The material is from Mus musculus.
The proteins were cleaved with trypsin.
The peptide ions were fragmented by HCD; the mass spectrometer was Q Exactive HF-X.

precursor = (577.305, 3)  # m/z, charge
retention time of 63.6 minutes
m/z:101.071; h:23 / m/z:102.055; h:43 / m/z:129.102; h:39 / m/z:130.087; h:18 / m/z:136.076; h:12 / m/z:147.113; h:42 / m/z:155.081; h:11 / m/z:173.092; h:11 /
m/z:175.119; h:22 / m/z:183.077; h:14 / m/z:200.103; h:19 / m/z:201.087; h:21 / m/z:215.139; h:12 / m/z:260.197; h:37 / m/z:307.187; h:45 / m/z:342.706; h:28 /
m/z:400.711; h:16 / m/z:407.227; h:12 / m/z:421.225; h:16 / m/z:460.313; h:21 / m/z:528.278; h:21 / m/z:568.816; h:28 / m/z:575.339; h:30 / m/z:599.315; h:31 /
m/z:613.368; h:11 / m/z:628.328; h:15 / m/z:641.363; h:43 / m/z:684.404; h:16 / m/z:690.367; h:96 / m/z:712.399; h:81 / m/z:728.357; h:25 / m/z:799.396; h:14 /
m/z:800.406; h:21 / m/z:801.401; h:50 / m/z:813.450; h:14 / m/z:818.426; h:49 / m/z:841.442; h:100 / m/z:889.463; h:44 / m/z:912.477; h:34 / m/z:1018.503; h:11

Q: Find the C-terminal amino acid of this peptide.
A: K = lysine.

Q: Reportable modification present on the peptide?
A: No, none to report.

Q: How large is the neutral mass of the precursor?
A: Taking the proton mass 1.00728 off the m/z and then multiplying by 3 gives 1728.893 Da.

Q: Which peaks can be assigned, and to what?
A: b7 = 841.442, y6 = 690.367, b6 = 712.399, y7-NH3 = 801.401, y7 = 818.426, y8 = 889.463, E immonium = 102.055, b5 = 641.363, y1 = 147.113, y1-H2O = 129.102, y2 = 260.197, b8 = 912.477, y5 = 575.339, Q immonium = 101.071, b4 = 528.278, y4 = 460.313, int AE = 201.087, int AQ = 200.103, y1-NH3 = 130.087, a6 = 684.404, y7-H2O^2 = 400.711, b7^2 = 421.225, int AE-H2O = 183.077, a7 = 813.450, a2 = 215.139, y9 = 1018.503, a5 = 613.368, int AE-CO = 173.092

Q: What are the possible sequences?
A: IERELAEAQDDSILK
Probability: 99%

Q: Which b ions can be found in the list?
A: b4, b5, b6, b7 and b8.

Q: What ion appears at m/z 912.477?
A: The signal at m/z 912.477 is annotated b8: the first 8 residues (IERELAEA), charge 1+.

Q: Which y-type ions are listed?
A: y1, y2, y4, y5, y6, y7, y8 and y9.